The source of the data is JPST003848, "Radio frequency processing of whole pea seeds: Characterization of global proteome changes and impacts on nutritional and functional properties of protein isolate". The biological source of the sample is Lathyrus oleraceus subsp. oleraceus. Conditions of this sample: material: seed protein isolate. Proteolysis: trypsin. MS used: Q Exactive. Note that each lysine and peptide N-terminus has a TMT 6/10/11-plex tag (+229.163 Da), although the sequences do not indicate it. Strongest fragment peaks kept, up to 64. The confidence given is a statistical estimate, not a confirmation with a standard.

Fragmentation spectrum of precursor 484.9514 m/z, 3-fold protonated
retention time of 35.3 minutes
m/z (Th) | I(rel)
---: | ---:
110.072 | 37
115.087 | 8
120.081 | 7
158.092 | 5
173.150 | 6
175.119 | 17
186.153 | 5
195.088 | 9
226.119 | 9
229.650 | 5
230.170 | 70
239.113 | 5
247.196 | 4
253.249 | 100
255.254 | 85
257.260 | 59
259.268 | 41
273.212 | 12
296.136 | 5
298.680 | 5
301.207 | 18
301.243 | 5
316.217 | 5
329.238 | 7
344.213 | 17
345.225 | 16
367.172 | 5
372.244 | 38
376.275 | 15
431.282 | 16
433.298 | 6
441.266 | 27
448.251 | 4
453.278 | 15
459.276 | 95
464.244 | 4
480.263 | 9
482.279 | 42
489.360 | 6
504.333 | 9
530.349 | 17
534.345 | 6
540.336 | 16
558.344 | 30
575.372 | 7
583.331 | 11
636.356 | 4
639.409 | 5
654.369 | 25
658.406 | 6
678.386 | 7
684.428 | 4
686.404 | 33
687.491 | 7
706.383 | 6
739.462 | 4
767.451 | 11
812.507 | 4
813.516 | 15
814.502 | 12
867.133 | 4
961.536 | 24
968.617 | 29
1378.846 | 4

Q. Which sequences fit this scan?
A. AASVQLATHGIR
Confidence: 90%

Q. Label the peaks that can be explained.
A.
- imm. H, 110.072
- y1-NH3, 158.092
- y1, 175.119
- tag ion, 230.170
- a1, 273.212
- THG internal, 296.136
- b1, 301.207
- y3, 345.225
- ATHG internal, 367.172
- b2, 372.244
- a3, 431.282
- b3-H2O, 441.266
- b3, 459.276
- y4, 482.279
- a4, 530.349
- b4-H2O, 540.336
- b4, 558.344
- y5, 583.331
- y6-H2O, 636.356
- y6, 654.369
- a5, 658.406
- b5, 686.404
- y7, 767.451

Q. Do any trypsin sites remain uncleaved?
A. None present.

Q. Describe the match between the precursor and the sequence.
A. Against the calculated m/z of 484.9543, the error is -6.0 ppm.

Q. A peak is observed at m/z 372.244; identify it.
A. The m/z 372.244 peak is b2, meaning the first 2 residues (AA), charge 1+.